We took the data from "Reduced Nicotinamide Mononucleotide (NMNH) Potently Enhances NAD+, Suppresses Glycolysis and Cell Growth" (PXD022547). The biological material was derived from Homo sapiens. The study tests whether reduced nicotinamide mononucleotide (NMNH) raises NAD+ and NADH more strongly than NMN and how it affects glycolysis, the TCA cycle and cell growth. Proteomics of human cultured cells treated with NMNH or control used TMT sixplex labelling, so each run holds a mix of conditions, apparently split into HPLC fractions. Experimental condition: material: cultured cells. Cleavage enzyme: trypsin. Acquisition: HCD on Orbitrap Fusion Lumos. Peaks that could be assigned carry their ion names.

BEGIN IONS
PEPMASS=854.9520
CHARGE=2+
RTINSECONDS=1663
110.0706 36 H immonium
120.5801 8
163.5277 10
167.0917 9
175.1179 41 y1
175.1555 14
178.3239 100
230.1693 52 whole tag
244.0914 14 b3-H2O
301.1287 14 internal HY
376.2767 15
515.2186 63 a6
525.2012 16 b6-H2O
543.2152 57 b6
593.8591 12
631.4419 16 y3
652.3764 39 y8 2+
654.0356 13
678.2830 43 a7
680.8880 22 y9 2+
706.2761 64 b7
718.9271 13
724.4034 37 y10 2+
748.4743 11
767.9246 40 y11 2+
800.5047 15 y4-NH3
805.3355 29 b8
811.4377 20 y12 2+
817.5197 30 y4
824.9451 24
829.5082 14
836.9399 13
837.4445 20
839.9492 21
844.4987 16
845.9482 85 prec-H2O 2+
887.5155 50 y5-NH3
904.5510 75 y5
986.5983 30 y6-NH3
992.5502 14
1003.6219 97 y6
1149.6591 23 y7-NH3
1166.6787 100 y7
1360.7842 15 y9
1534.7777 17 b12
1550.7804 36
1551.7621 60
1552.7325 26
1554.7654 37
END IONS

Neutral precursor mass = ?
Subtract 1.00728 from the m/z and multiply the result by 2: 1707.889 Da.

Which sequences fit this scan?
  SSSSGHYVSWVK[+229.1629]R - 0.99

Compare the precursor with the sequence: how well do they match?
The theoretical value, m/z 854.9521, yields a relative error of -0.1 ppm.